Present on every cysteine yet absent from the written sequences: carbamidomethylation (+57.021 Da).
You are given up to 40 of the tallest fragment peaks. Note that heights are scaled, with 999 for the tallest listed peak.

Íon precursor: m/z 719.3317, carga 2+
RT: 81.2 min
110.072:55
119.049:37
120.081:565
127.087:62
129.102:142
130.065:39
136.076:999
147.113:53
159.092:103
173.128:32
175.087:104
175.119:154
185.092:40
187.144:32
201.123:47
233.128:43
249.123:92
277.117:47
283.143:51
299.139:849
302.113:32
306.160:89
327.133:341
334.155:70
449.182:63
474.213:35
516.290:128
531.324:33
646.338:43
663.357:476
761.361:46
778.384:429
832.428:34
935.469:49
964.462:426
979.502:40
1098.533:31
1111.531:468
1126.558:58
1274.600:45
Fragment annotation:
| m/z | ion |
|---|---|
| 175.119 | y1 +R |
| 516.290 | y5 |
| 663.357 | y6 +F |
| 778.384 | y7 +D |
| 964.462 | y8 +W |
| 1111.531 | y9 +F |
| 1274.600 | y10 +Y |
| 327.133 | b2 +YY |
| 761.361 | y7-NH3 |
| 299.139 | a2 |
| 302.113 | internal-WD |
| 306.160 | internal-FW-CO |
| 334.155 | internal-FW |
| 449.182 | internal-FWD |
| 120.081 | imm F |
| 136.076 | imm Y |
| 159.092 | imm W |
Suggested sequence: YYFWDFGNGLR (prob. 99%)
PTMs: none | Intensity explained: 82% | Precursor neutral mass: 1436.649 Da | Residues whose order the peaks leave open: G7-L10

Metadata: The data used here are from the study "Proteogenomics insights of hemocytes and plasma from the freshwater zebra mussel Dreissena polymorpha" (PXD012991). The sample was obtained from Dreissena polymorpha. The digest was prepared with trypsin. Tandem mass spectra were obtained on Q Exactive.